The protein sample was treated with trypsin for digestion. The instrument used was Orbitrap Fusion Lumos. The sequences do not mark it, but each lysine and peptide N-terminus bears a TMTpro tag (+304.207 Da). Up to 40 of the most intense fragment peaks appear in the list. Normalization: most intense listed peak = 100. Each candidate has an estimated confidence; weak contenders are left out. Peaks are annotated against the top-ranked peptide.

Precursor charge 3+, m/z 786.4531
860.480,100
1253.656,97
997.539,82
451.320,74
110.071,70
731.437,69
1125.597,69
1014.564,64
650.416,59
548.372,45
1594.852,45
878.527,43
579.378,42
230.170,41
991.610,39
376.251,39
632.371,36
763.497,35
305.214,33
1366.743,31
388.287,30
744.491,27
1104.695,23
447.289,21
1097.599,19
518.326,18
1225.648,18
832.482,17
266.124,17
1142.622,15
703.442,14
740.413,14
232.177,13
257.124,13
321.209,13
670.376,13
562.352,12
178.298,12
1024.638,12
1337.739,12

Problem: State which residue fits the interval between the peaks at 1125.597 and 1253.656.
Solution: Subtraction gives 128.059, which matches the residue mass of glutamine (Q) (128.059).

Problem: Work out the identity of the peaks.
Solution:
mz,ion
451.320,y1
579.378,y2
650.416,y3
763.497,y4
878.527,y5
991.610,y6
1104.695,y7
376.251,b1
447.289,b2
518.326,b3
632.371,b5
731.437,b6
860.480,b7
997.539,b8
1125.597,b9
1253.656,b10
1366.743,b11
740.413,b12^2+
1594.852,b13
562.352,y2-17
703.442,a6
832.482,a7
1097.599,a9
257.124,int(QQ)
266.124,int(HQ)
110.071,Imm-H
305.214,cleaved tag

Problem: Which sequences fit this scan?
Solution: AAAGGVEHQQLLDLAQK (secure, 99%)

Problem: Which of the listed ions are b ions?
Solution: b1, b2, b3, b5, b6, b7, b8, b9, b10, b11, b12 and b13.

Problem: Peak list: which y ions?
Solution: y1, y2, y3, y4, y5, y6 and y7.